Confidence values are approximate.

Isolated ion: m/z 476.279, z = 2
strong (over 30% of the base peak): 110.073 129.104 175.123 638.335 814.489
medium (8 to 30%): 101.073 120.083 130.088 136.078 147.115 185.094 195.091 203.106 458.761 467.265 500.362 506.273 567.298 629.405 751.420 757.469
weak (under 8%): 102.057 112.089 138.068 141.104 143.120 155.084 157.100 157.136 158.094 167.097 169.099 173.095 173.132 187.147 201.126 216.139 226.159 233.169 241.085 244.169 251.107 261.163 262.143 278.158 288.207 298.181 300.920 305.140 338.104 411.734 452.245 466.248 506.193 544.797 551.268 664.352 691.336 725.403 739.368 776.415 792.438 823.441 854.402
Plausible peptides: {"HGQEVLIR": "99%"}
Chemical formula: C41H70N14O12
Calculated mass: 950.5298 Da
Intensity explained: 44%
Cleavages seen: 7 of 7
Protein: Myoglobin (MB, P68082)
Location: 25-32
Measured neutral mass: 950.543 Da
Residues whose order the peaks leave open: none
Assignments: immonium H at 110.073 | y7+ at 814.489 | y1+ at 175.123 | b2+ at 195.091 | y6+ at 757.469 | immonium Q at 101.073 | y5+ at 629.405 | y4+ at 500.362 | a2+ at 167.097 | b6+ at 664.352 | y1-NH3+ at 158.094 | y2+ at 288.207 | b3-H2O+ at 305.140 | immonium E at 102.057 | b5+ at 551.268 | immonium R-NH3 at 112.089

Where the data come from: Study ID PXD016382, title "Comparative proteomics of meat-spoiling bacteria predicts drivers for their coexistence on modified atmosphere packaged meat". Experimental condition: material: bacterial cells; medium: meat simulation medium; time: exponential growth phase. Cleaved with trypsin. The instrument was Q Exactive HF-X, and the fragmentation method was HCD.